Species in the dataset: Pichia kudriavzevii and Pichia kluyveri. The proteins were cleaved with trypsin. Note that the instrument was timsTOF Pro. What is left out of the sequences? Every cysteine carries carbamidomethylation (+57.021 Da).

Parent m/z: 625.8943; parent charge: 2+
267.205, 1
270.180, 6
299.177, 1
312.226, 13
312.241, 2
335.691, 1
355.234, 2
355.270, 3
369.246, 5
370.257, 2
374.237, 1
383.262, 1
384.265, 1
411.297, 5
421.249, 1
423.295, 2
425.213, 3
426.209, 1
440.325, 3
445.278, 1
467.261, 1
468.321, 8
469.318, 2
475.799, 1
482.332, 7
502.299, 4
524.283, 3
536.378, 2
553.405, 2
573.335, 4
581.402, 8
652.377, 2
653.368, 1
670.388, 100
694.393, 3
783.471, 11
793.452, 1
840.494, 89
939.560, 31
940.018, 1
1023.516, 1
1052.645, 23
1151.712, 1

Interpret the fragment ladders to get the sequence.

The precursor appears at m/z 625.8943 with charge 2+; its neutral mass is 1249.774 Da.

y series read C-terminus first; origin at water plus a proton (19.018):
y? 374.237: +355.219 = an unread stretch
y? 445.278: +71.041 = A
y? 502.299: +57.021 = G
y? 573.335: +71.036 = A
y? 670.388: +97.053 = P
y? 783.471: +113.083 = L/I
y? 840.494: +57.023 = G
y? 939.560: +99.066 = V
y? 1052.645: +113.085 = L/I
y? 1151.712: +99.067 = V
Beyond the last y ion, up to the whole peptide (MH+): 99.07 = V

Reading from the N-terminal end, the b series starts at a proton (1.007):
b? 312.226: +311.219 = an unread stretch
b? 411.297: +99.071 = V
b? 468.321: +57.024 = G
b? 581.402: +113.081 = L/I

Sequence with mass gaps: VVLVGLPAGA<gap 355.219>. L = Leu or Ile.

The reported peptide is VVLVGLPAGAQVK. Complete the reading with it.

355.219 = QVK (calculated 355.222)
Total: 1249.776 Da calculated, 1249.774 Da from the precursor.

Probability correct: 0.99
Annotated peaks:
internal LVG: 270.180
b3: 312.226
y3: 374.237
internal LVGL: 383.262
b4: 411.297
internal PAGAQ: 425.213
a5: 440.325
y4: 445.278
b5: 468.321
y5: 502.299
internal PAGAQV: 524.283
a6: 553.405
y6: 573.335
b6: 581.402
y7-NH3: 653.368
y7: 670.388
y8: 783.471
y9: 840.494
y10: 939.560
y11: 1052.645
y12: 1151.712